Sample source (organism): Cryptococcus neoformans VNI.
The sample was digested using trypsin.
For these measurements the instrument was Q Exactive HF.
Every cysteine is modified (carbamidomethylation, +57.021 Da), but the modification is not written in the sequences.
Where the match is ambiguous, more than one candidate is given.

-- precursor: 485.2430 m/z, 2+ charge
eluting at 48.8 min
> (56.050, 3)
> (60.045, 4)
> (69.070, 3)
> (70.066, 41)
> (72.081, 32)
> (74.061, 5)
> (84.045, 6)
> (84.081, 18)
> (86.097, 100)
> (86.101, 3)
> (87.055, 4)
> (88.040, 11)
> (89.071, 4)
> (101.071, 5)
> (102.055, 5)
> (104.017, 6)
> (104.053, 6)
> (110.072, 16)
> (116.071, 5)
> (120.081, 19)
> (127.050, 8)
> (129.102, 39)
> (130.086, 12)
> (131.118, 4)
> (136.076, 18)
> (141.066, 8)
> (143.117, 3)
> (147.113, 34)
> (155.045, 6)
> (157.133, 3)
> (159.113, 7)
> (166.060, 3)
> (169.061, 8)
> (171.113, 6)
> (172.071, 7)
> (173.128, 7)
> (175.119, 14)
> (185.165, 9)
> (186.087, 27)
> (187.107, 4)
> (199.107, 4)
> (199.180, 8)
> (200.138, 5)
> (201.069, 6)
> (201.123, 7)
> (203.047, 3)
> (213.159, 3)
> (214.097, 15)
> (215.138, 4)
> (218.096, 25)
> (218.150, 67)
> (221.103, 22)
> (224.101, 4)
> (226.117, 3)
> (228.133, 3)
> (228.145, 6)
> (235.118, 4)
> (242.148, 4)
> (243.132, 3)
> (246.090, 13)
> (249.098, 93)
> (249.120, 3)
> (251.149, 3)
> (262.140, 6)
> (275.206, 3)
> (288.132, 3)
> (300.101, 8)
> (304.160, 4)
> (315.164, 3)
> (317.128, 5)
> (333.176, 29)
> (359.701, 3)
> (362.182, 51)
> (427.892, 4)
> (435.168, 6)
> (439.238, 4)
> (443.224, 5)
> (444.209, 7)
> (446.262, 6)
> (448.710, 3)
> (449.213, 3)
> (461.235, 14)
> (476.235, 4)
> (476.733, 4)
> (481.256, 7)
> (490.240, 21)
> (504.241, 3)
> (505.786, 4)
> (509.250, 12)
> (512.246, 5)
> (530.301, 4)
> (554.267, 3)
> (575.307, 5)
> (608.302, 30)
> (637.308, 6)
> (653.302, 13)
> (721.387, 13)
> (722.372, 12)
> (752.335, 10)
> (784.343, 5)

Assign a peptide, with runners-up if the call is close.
{"RGFEFDAK": 0.95}

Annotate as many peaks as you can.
[(218.150, "y(2)"), (129.102, "y(1)-H2O"), (147.113, "y(1)"), (333.176, "y(3)"), (490.240, "b(4)"), (120.081, "immonium F"), (84.081, "immonium K-NH3"), (130.086, "y(1)-NH3"), (88.040, "immonium D"), (752.335, "b(6)"), (201.123, "y(2)-NH3"), (637.308, "b(5)"), (84.045, "immonium E-H2O"), (102.055, "immonium E"), (200.138, "y(2)-H2O"), (476.733, "p-NH3 2+"), (476.235, "p-H2O 2+"), (315.164, "y(3)-H2O")]

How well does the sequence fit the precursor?
The deviation from the calculated m/z of 485.2431 is -0.1 ppm.

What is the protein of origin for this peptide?
Phosphatidylserine decarboxylase proenzyme 2 (PSD2, J9VXV1), residues 501 to 508.